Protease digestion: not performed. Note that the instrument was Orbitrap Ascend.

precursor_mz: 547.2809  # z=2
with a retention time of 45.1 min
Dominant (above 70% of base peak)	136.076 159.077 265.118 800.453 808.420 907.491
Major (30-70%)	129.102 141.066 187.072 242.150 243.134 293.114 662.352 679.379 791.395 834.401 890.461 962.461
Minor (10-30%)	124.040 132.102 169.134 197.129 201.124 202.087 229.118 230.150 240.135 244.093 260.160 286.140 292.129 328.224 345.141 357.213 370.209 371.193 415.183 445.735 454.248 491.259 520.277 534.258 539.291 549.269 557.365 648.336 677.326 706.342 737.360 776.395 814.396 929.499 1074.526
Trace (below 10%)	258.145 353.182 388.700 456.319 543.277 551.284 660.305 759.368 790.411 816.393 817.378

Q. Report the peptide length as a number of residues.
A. The peptide has 9 residues.

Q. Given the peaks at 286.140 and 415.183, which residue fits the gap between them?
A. The match is glutamate (E): gap 129.043, residue mass 129.043.

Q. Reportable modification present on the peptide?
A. None to report.

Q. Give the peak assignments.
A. y1 (132.10), y2 (260.16), y4 (551.28), y5 (679.38), y6 (808.42), y7 (907.49), y7++ (454.25), b2 (187.07), b3 (286.14), b4 (415.18), b5 (543.28), b6 (706.34), b7 (834.40), b8 (962.46), y2-H2O (242.15), y2-NH3 (243.13), y3-H2O (370.21), y3-NH3 (371.19), y4-NH3 (534.26), y5-NH3 (662.35), y6-H2O (790.41), y6-NH3 (791.40), y7-NH3 (890.46), y7-NH3++ (445.74), b7-H2O (816.39), b7-NH3 (817.38), a2 (159.08), a3 (258.15), EV-CO internal (201.12), EV internal (229.12), YQ internal (292.13), VEK internal (357.21), VEKY internal (520.28), EKYQ internal (549.27), imm(Y) (136.08)

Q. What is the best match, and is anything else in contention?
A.
  GEVEKYQQL - near certain, 99%
Probable second peptide in the scan: YEDQTKPVL (2+), giving b2 (293.11), y3 (328.22), y4 (456.32), y5 (557.37), y7 (800.45), y8 (929.50)